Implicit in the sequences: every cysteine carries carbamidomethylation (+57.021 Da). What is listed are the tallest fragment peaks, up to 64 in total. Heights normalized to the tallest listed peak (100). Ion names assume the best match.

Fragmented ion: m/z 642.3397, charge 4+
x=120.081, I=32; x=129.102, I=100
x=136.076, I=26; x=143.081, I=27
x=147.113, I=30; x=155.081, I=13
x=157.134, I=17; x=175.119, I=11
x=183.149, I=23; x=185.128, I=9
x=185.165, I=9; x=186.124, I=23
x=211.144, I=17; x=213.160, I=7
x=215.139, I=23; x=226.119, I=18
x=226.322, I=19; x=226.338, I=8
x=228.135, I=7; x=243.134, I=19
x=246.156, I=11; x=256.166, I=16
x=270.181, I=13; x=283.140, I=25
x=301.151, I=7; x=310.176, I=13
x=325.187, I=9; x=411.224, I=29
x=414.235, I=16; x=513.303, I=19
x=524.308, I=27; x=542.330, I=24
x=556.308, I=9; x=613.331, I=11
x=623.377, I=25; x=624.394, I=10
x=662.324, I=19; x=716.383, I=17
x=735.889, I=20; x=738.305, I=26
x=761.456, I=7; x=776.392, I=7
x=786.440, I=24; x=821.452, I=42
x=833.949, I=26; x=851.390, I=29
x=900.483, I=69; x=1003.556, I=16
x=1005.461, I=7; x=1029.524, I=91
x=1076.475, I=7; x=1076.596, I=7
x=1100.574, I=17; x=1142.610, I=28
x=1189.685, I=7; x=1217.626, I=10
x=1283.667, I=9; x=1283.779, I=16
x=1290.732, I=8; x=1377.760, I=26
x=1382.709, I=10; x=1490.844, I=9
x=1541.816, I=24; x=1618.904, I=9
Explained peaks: {"175.119": "y1", "624.394": "y5", "761.456": "y6", "1076.596": "y9", "1189.685": "y10", "1290.732": "y11", "1377.760": "y12", "1490.844": "y13", "1618.904": "y15", "143.081": "b2", "738.305": "b7", "851.390": "b8", "1005.461": "b10", "1283.667": "parent^2"}
Best hit: AADHVEDLPGALSTLSDLHAHKLR (confidence 0.90)
Calculated monoisotopic mass: 2565.3299 Da; Mass error: -0.1 ppm; Explained intensity: 15%; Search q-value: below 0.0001; Neutral mass: 2565.330 Da; Order taken from the database: D3-D7, S16-L18, A20-L23
Probable co-eluting peptide: AAIENYVLTYK, 2+, precursor 642.84. Ions: y1 147.113, b3 256.166, y2 310.176, y3 411.224, y4 524.308, y5 623.377, y6 786.440, y7 900.483, y8 1029.524, y9 1142.610

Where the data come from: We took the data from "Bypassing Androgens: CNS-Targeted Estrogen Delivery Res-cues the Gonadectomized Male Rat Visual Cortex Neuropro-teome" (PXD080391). Organism(s): Rattus norvegicus. Experimental condition: strain: Brown Norway; material: visual cortex; treatment: orchiectomy. The digest was prepared with trypsin. For these measurements the instrument was Orbitrap Exploris 480.